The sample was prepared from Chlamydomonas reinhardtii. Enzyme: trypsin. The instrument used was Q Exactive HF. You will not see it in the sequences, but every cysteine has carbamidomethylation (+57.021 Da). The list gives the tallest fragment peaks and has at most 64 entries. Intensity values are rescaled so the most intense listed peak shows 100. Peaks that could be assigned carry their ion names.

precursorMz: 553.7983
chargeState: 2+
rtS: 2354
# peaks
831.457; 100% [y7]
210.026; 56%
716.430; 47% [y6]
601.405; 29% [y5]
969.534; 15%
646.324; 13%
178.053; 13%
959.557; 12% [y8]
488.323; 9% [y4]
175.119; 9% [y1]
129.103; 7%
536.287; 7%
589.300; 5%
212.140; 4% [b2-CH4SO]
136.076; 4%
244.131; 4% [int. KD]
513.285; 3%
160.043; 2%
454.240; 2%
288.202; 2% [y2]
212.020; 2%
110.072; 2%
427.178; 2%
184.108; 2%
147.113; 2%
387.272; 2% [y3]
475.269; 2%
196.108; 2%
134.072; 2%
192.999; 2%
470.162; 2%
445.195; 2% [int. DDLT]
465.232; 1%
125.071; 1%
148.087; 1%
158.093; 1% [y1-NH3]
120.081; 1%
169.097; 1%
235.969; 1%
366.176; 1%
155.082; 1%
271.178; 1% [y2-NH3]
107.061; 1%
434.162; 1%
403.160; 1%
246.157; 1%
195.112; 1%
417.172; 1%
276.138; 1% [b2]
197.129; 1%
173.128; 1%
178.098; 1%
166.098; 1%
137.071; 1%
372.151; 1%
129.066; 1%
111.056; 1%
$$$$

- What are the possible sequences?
  M(+15.99)KDDLTVLR (almost certain, 99%)

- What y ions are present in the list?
  y1, y2, y3, y4, y5, y6, y7 and y8.

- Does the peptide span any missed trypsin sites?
  Cleavage was missed after K2, for a total of 1.

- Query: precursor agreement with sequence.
  Calculation gives m/z 553.7973, hence an error of +1.7 ppm.